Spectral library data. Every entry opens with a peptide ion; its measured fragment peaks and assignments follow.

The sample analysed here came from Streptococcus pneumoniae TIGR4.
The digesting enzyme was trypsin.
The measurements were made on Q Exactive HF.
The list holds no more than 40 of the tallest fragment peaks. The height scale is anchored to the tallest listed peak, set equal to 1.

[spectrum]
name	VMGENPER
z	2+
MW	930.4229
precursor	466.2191
m/z,intensidad,asignación
203.122,1.00,a2
155.118,0.97,
72.081,0.74,immonium V
701.320,0.47,y6
362.025,0.25,
515.251,0.23,y4
175.119,0.22,y1
210.023,0.19,
401.222,0.18,y3
129.102,0.18,
70.066,0.17,immonium P
84.081,0.16,
594.817,0.16,
933.583,0.16,
73.044,0.15,
258.043,0.15,
273.121,0.15,
84.796,0.14,
247.345,0.14,
Confidence: 0.99

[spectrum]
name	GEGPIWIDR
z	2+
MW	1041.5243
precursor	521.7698
m/z,intensidad,asignación
210.025,1.00,
589.310,0.71,y4
178.053,0.35,
155.081,0.30,
192.015,0.27,
175.119,0.26,y1
86.097,0.25,immonium L/I
403.230,0.25,y3
159.075,0.21,a2
160.043,0.20,
124.001,0.18,
142.110,0.18,
183.149,0.18,
127.087,0.16,
187.071,0.15,b2
702.392,0.13,y5
211.087,0.13,
141.065,0.13,
856.465,0.10,y7
290.147,0.10,y2
173.129,0.09,
192.997,0.08,
301.061,0.07,
85.023,0.07,
84.066,0.07,
133.011,0.07,
240.171,0.06,
115.021,0.06,
591.308,0.06,
268.164,0.06,int(GPI)
400.228,0.06,y6++
299.063,0.05,
170.105,0.05,
799.445,0.05,y6
224.994,0.04,
703.404,0.04,
212.021,0.04,
272.175,0.04,
167.055,0.04,
351.207,0.04,
Confidence: 0.99